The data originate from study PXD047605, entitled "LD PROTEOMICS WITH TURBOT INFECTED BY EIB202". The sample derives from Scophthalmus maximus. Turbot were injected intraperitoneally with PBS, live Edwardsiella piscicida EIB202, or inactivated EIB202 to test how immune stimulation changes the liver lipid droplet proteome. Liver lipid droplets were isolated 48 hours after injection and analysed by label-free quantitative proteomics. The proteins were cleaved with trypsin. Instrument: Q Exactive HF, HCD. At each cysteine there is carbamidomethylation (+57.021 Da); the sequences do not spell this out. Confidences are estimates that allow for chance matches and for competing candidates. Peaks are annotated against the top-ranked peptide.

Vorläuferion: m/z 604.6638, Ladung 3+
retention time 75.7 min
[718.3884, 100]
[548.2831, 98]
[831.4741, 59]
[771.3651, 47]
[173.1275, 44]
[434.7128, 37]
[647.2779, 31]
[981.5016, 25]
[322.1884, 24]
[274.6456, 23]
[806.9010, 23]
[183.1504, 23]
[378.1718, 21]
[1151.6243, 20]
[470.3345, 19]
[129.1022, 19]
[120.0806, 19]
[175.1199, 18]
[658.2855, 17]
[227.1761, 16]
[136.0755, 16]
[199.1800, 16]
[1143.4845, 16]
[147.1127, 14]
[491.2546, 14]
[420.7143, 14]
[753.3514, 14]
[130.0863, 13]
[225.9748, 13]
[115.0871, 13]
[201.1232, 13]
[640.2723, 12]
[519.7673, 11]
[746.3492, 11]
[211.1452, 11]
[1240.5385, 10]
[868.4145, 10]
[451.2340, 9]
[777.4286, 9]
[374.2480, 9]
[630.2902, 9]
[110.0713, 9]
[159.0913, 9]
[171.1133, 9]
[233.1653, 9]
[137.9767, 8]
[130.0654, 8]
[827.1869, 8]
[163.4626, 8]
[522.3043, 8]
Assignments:
110.0713 H immonium
120.0806 F immonium
136.0755 Y immonium
171.1133 int LG
175.1199 y1+
183.1504 int LP-CO
199.1800 int IL-CO
201.1232 a2+
211.1452 int LP
227.1761 int IL
274.6456 y4++
322.1884 y2+
434.7128 b7++
451.2340 y3+
491.2546 b8++
548.2831 y4+
630.2902 a5+
640.2723 b5-H2O+
658.2855 b5+
718.3884 y6+
753.3514 b6-H2O+
771.3651 b6+
831.4741 y7+
868.4145 b7+
981.5016 b8+
1151.6243 b10+
Rank 1: LN[+0.9840]HEYLPILGLPEFR [0.90]
Modifications: deamidation on N2
Formula: C86H130N20O23
Theoretical neutral mass: 1810.9618 Da
Explained intensity: 66%
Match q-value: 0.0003
Neutral mass: 1810.970 Da
Order taken from the database: L1-Y5